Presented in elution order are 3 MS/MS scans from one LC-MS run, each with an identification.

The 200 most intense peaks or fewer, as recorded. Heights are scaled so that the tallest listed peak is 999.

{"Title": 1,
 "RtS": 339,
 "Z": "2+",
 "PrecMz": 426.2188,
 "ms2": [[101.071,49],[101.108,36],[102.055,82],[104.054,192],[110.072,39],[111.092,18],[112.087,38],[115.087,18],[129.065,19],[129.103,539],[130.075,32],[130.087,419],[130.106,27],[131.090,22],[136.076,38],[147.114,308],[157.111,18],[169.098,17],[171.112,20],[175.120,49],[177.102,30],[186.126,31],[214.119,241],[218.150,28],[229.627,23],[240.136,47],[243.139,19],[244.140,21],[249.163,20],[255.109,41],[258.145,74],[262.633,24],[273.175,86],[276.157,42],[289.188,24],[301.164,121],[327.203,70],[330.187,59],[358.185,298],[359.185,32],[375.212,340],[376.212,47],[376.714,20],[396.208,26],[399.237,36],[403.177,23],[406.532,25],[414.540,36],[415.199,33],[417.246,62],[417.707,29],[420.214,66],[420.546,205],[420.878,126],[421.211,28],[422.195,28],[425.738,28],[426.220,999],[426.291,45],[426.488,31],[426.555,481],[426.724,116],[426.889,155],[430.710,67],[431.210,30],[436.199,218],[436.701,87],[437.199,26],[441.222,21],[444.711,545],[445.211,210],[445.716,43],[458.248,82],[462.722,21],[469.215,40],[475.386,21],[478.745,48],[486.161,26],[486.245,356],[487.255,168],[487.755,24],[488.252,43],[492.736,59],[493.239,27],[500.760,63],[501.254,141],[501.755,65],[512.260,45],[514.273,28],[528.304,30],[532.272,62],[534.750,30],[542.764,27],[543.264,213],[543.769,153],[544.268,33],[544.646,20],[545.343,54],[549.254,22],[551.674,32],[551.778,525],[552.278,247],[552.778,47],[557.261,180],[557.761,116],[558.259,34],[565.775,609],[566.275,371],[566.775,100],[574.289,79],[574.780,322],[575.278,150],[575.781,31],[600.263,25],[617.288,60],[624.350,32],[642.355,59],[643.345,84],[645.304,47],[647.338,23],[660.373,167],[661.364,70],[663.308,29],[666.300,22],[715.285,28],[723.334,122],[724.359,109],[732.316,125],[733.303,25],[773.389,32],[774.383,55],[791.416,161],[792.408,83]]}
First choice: KGFDDAAK, 90%
Fragment annotation:
101.108	a1
129.103	y1-H2O
130.087	y1-NH3
130.106	y1-H2O isotope
131.090	y1-NH3 isotope
147.114	y1
169.098	b2-NH3
186.126	b2
218.150	y2
289.188	y3
417.707	p-NH3^2
426.220	p^2
666.300	y6
723.334	y7

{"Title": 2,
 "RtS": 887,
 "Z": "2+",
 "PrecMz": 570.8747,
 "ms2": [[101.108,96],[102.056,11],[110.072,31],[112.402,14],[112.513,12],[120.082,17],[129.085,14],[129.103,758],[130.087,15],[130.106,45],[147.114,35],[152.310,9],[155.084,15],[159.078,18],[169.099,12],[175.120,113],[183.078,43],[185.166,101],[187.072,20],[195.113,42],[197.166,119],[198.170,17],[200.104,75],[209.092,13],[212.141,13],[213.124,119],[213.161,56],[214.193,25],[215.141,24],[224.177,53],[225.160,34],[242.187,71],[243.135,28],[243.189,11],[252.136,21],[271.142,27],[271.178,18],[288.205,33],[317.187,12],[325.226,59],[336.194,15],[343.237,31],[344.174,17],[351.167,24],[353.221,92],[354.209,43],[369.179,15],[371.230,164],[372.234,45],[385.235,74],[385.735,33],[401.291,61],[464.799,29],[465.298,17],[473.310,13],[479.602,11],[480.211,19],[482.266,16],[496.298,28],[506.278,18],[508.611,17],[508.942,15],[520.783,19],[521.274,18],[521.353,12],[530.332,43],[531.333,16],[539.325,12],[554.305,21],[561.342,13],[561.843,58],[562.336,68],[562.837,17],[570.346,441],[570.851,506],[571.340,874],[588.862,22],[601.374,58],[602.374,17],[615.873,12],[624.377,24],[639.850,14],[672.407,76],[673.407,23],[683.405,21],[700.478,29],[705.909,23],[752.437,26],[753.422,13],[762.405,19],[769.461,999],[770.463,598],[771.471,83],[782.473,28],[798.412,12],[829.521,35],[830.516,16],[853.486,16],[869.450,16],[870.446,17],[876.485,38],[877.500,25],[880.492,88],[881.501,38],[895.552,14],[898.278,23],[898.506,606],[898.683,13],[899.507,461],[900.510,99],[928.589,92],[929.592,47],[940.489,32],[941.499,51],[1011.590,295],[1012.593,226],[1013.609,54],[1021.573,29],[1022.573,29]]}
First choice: VIVEKVNIVK, 90%
Fragment annotation:
101.108	imm. K
102.056	imm. E
129.103	y1-H2O
130.087	y1-NH3
130.106	y1-H2O isotope
147.114	y1
185.166	a2
213.161	b2
464.799	y8^2
465.298	y8^2 isotope
473.310	y4
700.478	y6
782.473	b7
829.521	y7
928.589	y8
929.592	y8 isotope
Apparently also in the isolation window: KIEPAAEIIR/2 at m/z 570.35, with y1 175.120, b2 242.187, y2 288.205, b3 371.230, y3 401.291, y4 530.332, b5 539.325, y5 601.374, y6 672.407, y7 769.461, y8 898.506, y9 1011.590

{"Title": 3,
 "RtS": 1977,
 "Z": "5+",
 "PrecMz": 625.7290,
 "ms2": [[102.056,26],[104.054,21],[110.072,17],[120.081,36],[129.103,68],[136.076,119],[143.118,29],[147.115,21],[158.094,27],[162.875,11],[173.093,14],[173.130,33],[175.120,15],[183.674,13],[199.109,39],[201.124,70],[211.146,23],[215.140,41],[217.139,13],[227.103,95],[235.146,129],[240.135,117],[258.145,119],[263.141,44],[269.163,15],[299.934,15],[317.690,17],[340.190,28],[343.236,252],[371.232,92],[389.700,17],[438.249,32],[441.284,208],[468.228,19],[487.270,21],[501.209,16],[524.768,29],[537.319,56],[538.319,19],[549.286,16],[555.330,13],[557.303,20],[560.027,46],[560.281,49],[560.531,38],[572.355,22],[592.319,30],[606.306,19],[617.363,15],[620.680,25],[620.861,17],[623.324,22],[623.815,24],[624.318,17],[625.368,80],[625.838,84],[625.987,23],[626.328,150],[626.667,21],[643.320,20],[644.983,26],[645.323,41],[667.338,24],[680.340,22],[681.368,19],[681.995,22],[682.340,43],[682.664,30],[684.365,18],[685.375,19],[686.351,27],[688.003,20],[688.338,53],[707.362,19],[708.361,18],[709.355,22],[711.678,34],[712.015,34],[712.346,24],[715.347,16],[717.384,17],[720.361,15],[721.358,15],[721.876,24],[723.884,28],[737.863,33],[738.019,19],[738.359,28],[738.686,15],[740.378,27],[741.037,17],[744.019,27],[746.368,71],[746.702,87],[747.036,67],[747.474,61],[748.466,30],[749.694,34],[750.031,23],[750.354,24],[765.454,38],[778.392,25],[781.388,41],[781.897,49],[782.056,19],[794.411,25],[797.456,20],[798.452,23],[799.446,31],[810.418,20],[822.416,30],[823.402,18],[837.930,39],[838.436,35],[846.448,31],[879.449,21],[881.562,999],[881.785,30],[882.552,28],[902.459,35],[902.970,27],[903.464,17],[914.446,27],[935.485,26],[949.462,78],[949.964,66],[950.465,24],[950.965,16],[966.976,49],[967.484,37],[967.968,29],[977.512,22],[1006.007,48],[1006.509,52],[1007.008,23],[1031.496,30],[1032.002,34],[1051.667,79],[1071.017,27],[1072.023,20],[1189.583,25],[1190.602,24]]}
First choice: EIGRVPLLNAEEEIDLAKRMEAGEENAK, 90%
Fragment annotation:
102.056	a1
104.054	imm. M
129.103	y1-H2O
147.115	y1
201.124	y2-NH3
215.140	a2
269.163	b5-H2O^2
317.690	b6-H2O^2
438.249	b4-H2O
537.319	b5-H2O
538.319	b5-H2O isotope
555.330	b5
644.983	y17^3
645.323	y17^3 isotope
667.338	y12^2
688.003	y18^3
711.678	y19^3
712.015	y19^3 isotope
712.346	y19^3 2nd isotope
717.384	b13-NH3^2
723.884	y13^2
749.694	y20^3
750.031	y20^3 isotope
765.454	b7
781.388	y14^2
781.897	y14^2 isotope
837.930	y15^2
838.436	y15^2 isotope
902.459	y16^2
966.976	y17^2
967.484	y17^2 isotope
1031.496	y18^2
1032.002	y18^2 isotope
Apparently also in the isolation window: VTGIPLVNLAVR/2 at m/z 626.40, with y1 175.120, b3 258.145, b4 371.232, y5 572.355, y8 881.562, y10 1051.667

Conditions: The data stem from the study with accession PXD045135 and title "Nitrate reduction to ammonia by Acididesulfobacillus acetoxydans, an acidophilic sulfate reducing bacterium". Taxon: Acididesulfobacillus acetoxydans. Conditions of this sample: strain: DSM 29876; material: cells; medium: anoxic basal medium with glycerol and yeast extract; time: mid-exponential phase; treatment: nitrate as electron acceptor (20 mM nitrate). The proteins had been digested by trypsin. Setup: Orbitrap Exploris 480, HCD.